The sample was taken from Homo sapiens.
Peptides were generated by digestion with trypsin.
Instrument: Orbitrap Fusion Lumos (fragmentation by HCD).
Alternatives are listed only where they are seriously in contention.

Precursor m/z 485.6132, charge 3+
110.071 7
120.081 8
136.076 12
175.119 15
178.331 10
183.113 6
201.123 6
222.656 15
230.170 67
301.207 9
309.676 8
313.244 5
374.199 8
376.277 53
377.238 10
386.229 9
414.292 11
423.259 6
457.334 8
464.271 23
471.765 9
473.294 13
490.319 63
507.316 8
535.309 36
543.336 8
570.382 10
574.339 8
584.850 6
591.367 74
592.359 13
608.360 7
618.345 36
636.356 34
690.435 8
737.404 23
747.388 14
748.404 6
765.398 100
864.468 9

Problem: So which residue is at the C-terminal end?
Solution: Residue: lysine (K).

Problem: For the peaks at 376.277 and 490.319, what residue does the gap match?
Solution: The gap comes to 114.042. The residue that fits is asparagine (N), residue mass 114.043.

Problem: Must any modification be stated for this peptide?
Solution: Yes - a TMT 6/10/11-plex tag on the N-terminus and a TMT 6/10/11-plex tag on K9.

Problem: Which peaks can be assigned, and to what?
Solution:
- imm. F, 120.081
- internal-VT-H2O, 183.113
- internal-VT, 201.123
- cleaved tag, 230.170
- y1, 376.277
- b1, 377.238
- b2, 464.271
- y2-NH3, 473.294
- y2, 490.319
- a3, 507.316
- b3, 535.309
- y3-NH3, 574.339
- y3, 591.367
- a4, 608.360
- b4-H2O, 618.345
- b4, 636.356
- y4, 690.435
- a5, 737.404
- b5-H2O, 747.388
- b5, 765.398
- b6, 864.468

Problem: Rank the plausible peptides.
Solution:
* [+229.1629]-FSATEVTNK[+229.1629] [0.99]

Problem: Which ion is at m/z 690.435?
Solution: That's y4 at m/z 690.435, in other words the last 4 residues (VTNK), charge 1+.